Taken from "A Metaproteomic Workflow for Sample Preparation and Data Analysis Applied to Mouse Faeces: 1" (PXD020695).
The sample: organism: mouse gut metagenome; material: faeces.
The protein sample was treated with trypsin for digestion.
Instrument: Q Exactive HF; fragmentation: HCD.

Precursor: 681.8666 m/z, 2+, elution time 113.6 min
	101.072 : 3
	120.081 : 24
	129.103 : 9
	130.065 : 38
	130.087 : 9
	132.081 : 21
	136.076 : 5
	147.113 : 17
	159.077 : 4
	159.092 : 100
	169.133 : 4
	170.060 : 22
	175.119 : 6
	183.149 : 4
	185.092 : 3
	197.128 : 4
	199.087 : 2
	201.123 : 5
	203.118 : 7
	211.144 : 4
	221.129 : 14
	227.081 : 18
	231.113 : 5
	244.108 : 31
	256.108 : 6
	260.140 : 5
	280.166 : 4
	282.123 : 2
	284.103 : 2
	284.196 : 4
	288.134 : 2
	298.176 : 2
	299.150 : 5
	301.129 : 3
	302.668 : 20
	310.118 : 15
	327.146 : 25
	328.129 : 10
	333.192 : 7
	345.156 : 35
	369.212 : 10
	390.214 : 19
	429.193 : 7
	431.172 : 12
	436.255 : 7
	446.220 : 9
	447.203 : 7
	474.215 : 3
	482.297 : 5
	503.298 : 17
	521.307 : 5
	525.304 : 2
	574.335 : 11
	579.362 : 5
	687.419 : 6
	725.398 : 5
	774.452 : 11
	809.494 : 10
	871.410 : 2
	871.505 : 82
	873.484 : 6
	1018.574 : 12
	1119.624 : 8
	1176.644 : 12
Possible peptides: {"WGTFPSLALGWK": "secure"}
Calculated monoisotopic mass: 1361.7132 Da; Bonds covered: 11 of 11; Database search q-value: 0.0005; Precursor neutral mass: 1361.719 Da
Assigned peaks: 159.092 = W immonium | 871.505 = y8 | 345.156 = b3 | 244.108 = b2 | 327.146 = b3-18 | 120.081 = F immonium | 390.214 = y3 | 147.113 = y1 | 503.298 = y4 | 1018.574 = y9 | 1176.644 = y11 | 774.452 = y7 | 574.335 = y5 | 369.212 = int. PSLA | 130.087 = y1-17 | 129.103 = y1-18 | 1119.624 = y10 | 333.192 = y2 | 436.255 = y8^2 | 687.419 = y6 | 482.297 = int. PSLAL | 201.123 = int. SL | 280.166 = int. PSL-18 | 159.077 = int. GT | 185.092 = int. PS | 474.215 = b4-18 | 298.176 = int. PSL